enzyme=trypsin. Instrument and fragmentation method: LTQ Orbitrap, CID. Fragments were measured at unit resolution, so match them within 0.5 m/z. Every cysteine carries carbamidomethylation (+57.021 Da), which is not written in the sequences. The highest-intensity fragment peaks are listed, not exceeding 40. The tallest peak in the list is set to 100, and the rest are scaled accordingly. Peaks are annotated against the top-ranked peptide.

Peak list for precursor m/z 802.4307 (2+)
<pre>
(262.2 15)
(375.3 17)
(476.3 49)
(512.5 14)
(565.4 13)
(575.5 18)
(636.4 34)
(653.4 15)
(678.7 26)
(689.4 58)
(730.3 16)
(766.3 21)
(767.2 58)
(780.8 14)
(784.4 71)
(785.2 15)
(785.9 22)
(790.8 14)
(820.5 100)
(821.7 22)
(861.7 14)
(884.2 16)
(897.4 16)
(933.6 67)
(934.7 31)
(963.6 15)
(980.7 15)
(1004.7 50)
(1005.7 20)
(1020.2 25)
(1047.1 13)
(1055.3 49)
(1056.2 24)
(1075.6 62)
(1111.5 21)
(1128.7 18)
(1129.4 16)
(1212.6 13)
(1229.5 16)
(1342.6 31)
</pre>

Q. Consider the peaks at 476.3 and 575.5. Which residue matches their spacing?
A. Delta = 99.2; match: valine (V) (residue mass 99.1).

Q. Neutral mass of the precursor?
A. Taking the proton mass 1.00728 off the m/z and then multiplying by 2 gives 1602.847 Da.

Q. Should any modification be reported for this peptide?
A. No modifications to list.

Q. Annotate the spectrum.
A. 262.2 [y2], 375.3 [y3], 476.3 [y4], 512.5 [b5-NH3], 575.5 [y5], 653.4 [b7-H2O], 689.4 [y6], 766.3 [b8-H2O], 784.4 [b8], 785.2 [b8 isotope], 820.5 [y7], 821.7 [y7 isotope], 897.4 [b9-H2O], 933.6 [y8], 934.7 [y8 isotope], 1004.7 [y9], 1005.7 [y9 isotope], 1075.6 [y10], 1111.5 [b11-NH3], 1128.7 [b11 or y11-H2O], 1212.6 [b12-NH3], 1229.5 [b12], 1342.6 [b13]

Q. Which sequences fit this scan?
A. LTENAAAIMNVTLSR (high)

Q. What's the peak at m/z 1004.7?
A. That's y9 at m/z 1004.7, in other words the last 9 residues (AIMNVTLSR), charge 1+.

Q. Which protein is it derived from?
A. Iron-sulfur cluster assembly protein (GGE66_006467, A0A7W9ZZ19, Rhizobium leguminosarum), residues 4 to 18.